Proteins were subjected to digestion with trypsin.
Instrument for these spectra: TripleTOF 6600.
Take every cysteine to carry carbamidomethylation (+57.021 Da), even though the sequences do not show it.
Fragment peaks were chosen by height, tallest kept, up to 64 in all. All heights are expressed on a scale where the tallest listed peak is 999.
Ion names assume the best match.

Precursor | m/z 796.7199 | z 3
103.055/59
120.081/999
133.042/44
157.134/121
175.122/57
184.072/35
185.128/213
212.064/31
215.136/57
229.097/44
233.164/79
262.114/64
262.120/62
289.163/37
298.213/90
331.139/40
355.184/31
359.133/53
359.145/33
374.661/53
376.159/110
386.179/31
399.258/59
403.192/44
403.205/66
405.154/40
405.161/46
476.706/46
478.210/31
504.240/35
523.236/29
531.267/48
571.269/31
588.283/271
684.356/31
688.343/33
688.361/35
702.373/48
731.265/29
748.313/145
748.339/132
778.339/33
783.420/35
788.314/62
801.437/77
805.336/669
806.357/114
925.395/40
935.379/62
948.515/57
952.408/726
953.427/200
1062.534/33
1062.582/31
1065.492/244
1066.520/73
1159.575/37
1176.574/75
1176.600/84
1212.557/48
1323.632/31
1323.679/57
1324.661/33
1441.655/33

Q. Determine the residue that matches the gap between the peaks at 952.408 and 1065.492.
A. Taking the difference yields 113.084, in agreement with leucine or isoleucine (L/I), residue mass 113.084.

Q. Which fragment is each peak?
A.
y_1 +R: 175.122
y_2 +N: 289.163
y_3 +N: 403.205
y_4 +Q: 531.267
y_5 +G: 588.283
y_6 +C: 748.313
y_6^2: 374.661
y_7 +G: 805.336
y_8 +F: 952.408
y_8^2: 476.706
y_9 +L: 1065.492
y_10 +F: 1212.557
b_2 +LA: 185.128
b_3 +L: 298.213
b_4 +T: 399.258
b_7 +STD: 702.373
b_8 +V: 801.437
b_9 +F: 948.515
b_10 +N: 1062.534
b_11 +N: 1176.600
b_12 +F: 1323.679
y_3-NH3: 386.179
y_5-NH3: 571.269
y_7-NH3: 788.314
y_8-NH3: 935.379
b_7-H2O: 684.356
b_8-H2O: 783.420
b_11-NH3: 1159.575
a_2: 157.134
int LT: 215.136
int NN: 229.097
int FN: 262.120
int FNN: 376.159
int TSTD: 405.161
int LFGC: 478.210
int FNNF: 523.236
imm(F): 120.081
imm(C(cam)): 133.042
y_8+i: 953.427
b_12+i: 1324.661

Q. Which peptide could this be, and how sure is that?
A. LALTSTDVFNNFLFGCGQNNR
Conf.: firm, 99%